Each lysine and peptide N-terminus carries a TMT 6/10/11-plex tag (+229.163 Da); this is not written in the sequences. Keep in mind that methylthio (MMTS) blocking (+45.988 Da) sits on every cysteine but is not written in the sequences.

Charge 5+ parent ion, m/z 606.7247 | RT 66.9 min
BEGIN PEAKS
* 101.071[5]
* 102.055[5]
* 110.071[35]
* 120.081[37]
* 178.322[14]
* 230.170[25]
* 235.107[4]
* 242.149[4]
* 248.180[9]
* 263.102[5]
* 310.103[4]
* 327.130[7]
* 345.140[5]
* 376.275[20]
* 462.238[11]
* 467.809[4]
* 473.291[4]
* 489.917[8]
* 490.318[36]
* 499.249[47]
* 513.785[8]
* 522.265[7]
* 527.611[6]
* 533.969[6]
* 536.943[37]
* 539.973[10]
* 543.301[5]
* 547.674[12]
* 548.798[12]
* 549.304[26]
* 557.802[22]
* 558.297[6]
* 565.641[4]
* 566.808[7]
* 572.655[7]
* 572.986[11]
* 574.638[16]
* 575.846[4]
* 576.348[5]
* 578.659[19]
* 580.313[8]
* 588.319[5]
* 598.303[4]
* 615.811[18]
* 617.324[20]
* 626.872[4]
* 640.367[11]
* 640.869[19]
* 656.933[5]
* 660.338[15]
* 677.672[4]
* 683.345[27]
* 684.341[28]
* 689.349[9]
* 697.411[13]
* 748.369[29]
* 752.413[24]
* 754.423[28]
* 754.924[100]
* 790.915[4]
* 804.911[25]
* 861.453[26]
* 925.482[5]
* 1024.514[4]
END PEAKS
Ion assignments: 376.275 [y1], 490.318 [y2], 752.413 [y4], 660.338 [b4], 558.297 [b8 2+], 615.811 [b9 2+], 684.341 [b10 2+], 748.369 [b11 2+], 499.249 [b11 3+], 804.911 [b12 2+], 536.943 [b12 3+], 861.453 [b13 2+], 574.638 [b13 3+], 925.482 [b14 2+], 617.324 [b14 3+], 689.349 [b16 3+], 473.291 [y2-NH3], 588.319 [y3-NH3], 1024.514 [b16-H2O 2+], 235.107 [internal FD-CO], 242.149 [internal QL], 263.102 [internal FD], 327.130 [internal QES-H2O], 345.140 [internal QES], 101.071 [Imm-Q], 102.055 [Imm-E], 110.071 [Imm-H], 120.081 [Imm-F], 230.170 [intact tag]
Possible sequences:
1. SN(+0.98)IDRLEGDHQLLQESLVFDNK - 95%
Modifications: deamidation on N2
Molecular formula: C126[13C]8H215N33[15N]2O44
Source protein: Alpha-actinin-3 (Actn3, O88990)
Observed mass: 3028.587 Da

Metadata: The biological source of the sample is Mus musculus. Sample conditions: strain: C57BL/6J; material: quadriceps muscle; extract: TiO2 phosphopeptide enrichment (acetyl-lysine flow-through); sex: female; mixed groups: young, aged, aged + Corylin, pooled reference. The digest was prepared with trypsin. The peptides were measured on Orbitrap Fusion Lumos.